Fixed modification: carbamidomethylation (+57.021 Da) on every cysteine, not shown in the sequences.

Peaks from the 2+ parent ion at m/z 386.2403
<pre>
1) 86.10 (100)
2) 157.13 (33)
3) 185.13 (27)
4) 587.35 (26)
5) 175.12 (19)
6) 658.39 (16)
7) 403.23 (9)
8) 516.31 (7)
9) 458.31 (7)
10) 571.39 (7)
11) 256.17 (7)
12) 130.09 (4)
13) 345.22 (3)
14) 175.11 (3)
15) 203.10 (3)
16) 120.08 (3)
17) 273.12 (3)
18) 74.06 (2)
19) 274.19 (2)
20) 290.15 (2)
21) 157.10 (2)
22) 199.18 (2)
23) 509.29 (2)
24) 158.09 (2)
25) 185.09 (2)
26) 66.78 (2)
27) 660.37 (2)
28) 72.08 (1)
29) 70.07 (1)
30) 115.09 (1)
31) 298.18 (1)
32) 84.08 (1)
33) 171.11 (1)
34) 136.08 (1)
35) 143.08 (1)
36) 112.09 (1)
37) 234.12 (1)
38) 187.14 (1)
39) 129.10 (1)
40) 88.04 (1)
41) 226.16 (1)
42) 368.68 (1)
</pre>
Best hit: LAALIDR
Probability correct: 0.90
Next best: IAALLDR 0.10
Mods: none; Theoretical neutral mass: 770.4650 Da; Protein: NADH-quinone oxidoreductase chain 2 (nqo2, P29914); Observed mass: 770.466 Da; Stretches of unproven order: none
Ion assignments (first sequence): immonium L/I 86.10; immonium D 88.04; immonium R-NH3 112.09; int. AA-CO 115.09; int. AA 143.08; a2 157.13; y1-NH3 158.09; y1 175.12; b2 185.13; b3 256.17; y2-NH3 273.12; y2 290.15; y3 403.23; y4 516.31; y5 587.35; y6 658.39

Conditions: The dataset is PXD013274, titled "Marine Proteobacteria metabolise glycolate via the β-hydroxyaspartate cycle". Source organism: Paracoccus denitrificans PD1222. The sample: strain: PD1222; material: cells; time: mid-exponential phase; extract: SDS lysate, tryptic peptides (SP3). Proteolysis: trypsin. Run on Q Exactive.